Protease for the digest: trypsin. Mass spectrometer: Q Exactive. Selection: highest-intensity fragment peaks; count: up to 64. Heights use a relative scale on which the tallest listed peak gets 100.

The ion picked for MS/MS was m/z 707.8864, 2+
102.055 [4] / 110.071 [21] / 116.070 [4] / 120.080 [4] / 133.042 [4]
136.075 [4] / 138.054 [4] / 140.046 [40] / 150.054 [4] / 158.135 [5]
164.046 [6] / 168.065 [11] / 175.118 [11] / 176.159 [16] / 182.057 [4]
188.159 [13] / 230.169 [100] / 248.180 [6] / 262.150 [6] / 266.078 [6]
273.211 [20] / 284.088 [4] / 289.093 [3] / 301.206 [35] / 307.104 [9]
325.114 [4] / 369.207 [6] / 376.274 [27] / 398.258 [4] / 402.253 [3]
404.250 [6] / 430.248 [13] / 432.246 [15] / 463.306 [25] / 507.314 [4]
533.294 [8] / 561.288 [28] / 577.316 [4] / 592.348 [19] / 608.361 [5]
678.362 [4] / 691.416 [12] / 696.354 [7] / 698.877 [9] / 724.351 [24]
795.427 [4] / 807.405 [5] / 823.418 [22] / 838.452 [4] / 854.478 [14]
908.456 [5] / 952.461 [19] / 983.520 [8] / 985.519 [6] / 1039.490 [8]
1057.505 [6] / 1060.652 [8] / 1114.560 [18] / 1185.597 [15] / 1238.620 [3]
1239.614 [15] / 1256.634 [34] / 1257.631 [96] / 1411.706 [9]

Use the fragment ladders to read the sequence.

The 2+ precursor at m/z 707.8864 corresponds to a neutral mass of 1413.758 Da.

y series read C-terminus first; origin at water plus a proton (19.018):
y1 376.274: +357.256 = K(+229.16)
y2 463.306: +87.032 = S
y3 592.348: +129.042 = E
y4 691.416: +99.068 = V
y5 854.478: +163.062 = Y
y6 983.520: +129.042 = E
y7 1114.560: +131.040 = M
Subtract the last y ion from the whole peptide (MH+): 300.21 = A with the terminal +229.16

b-ion ladder, read starting at the N-terminus, from a single proton (1.007):
b1 301.206: +300.199 = A with the terminal +229.16
b2 432.246: +131.040 = M
b3 561.288: +129.042 = E
b4 724.351: +163.063 = Y
b5 823.418: +99.067 = V
b6 952.461: +129.043 = E
b7 1039.490: +87.029 = S
From: last b ion; to: whole peptide (MH+ - H2O); difference: 357.26 = K(+229.16)

The matched peptide is [TMT6plex]-AMEYVESK[TMT6plex], calculated mass 1413.758 Da.

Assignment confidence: 99%
Fragment ions: 230.17 (tag ion); 301.21 (b1); 561.29 (b3); 376.27 (y1); 463.31 (y2); 724.35 (b4); 823.42 (b5); 273.21 (a1); 952.46 (b6); 592.35 (y3); 1114.56 (y7); 432.25 (b2); 854.48 (y5); 691.42 (y4); 698.88 (parent-18^2); 533.29 (a3); 983.52 (y6); 1039.49 (b7); 696.35 (a4); 404.25 (a2); 136.08 (immonium Y); 795.43 (a5); 102.06 (immonium E)